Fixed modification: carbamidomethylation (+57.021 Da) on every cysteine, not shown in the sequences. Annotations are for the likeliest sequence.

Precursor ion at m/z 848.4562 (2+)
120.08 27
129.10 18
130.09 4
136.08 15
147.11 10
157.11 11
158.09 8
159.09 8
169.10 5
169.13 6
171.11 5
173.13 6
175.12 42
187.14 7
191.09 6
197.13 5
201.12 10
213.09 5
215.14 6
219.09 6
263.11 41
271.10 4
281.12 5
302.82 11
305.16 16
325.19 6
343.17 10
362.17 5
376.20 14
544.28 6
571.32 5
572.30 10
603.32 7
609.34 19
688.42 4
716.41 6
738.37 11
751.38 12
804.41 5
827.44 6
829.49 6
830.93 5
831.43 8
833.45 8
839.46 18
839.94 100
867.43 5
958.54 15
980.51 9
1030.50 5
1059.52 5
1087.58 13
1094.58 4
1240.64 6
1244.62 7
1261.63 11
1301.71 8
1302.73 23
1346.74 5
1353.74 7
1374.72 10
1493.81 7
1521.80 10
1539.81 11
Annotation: Imm-F at 120.08 | y1-H2O at 157.11 | y1-NH3 at 158.09 | internal-SI-CO at 173.13 | y1 at 175.12 | internal-SI at 201.12 | y2-NH3 at 305.16 | b3 at 343.17 | b9 2+ at 544.28 | b5 at 603.32 | y5 at 609.34 | a6 at 688.42 | b6 at 716.41 | y6 at 738.37 | b7 at 829.49 | parent-H2O 2+ at 839.46 | parent-NH3 2+ at 839.94 | y7 at 867.43 | b8 at 958.54 | y8 at 980.51 | b9 at 1087.58 | y10 at 1240.64 | b11-NH3 at 1244.62 | b11 at 1261.63 | y11 at 1353.74 | b12 at 1374.72 | b13 at 1521.80 | y13 at 1539.81
Possible sequences:
* RGELFLLEESSIFR: 99%
Chemical formula: C77H122N20O23 | Calculated mass: 1694.8992 Da | Intensity explained: 57% | Backbone bonds with an ion: 11 of 13 | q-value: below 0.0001 | Protein: Rho guanine nucleotide exchange factor 16 (Arhgef16, Q3U5C8) | Position in protein: 509-522 | Observed mass: 1694.898 Da | Residues whose order the peaks leave open: G2-E3

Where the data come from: The specimen is from Mus musculus. Sample conditions: strain: C57BL/6; material: jejunum enterocytes. Proteins were subjected to digestion with trypsin. Fragmentation technique: HCD.